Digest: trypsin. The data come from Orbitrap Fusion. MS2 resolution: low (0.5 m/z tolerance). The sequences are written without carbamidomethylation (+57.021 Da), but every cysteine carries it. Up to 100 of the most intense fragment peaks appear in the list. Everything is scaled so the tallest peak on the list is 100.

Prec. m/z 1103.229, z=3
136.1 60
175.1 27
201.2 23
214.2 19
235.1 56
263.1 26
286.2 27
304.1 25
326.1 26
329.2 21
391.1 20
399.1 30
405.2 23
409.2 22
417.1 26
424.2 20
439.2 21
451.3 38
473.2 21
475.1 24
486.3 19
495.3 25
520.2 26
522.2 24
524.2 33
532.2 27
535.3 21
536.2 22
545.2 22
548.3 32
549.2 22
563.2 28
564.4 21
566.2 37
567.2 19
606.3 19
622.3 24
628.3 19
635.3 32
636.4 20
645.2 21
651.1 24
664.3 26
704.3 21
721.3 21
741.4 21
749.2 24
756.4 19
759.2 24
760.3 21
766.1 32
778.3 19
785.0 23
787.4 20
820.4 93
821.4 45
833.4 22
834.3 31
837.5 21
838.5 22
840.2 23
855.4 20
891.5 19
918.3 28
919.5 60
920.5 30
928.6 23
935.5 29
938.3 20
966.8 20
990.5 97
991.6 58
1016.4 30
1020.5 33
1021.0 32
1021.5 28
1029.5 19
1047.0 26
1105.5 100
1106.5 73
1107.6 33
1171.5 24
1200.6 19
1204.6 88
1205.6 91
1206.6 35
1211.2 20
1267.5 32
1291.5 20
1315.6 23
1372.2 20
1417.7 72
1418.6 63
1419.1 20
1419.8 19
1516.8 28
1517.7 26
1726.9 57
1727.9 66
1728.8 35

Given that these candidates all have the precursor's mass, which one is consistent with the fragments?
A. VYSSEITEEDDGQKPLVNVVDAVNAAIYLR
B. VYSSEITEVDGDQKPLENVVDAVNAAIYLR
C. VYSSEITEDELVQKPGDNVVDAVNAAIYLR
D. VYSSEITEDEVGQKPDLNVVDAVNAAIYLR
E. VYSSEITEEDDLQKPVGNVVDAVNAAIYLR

A fits best. Totals of matched b and y ions: 21 for A, 16 for B, 17 for C, 17 for D and 18 for E.

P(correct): 0.99
Interpreted peaks: y1 +R at 175.1, y3 +YL at 451.3, y5 +AI at 635.3, y7 +NA at 820.4, y8 +V at 919.5, y9 +A at 990.5, y10 +D at 1105.5, y11 +V at 1204.6, y13 +NV at 1417.7, y14 +V at 1516.8, y16 +PL at 1726.9, y19^2 +GQK at 1020.5, y22^2 +EDD at 1200.6, y24^2 +TE at 1315.6, y25^2 +I at 1372.2, b2 +VY at 263.1, b5 +SSE at 566.2, b15^2 at 840.2, a2 at 235.1, imm(Y) at 136.1, y7 isotope at 821.4, y8 isotope at 920.5, y9 isotope at 991.6, y10 isotope at 1106.5, y13 isotope at 1418.6, y14 isotope at 1517.7, y16 isotope at 1727.9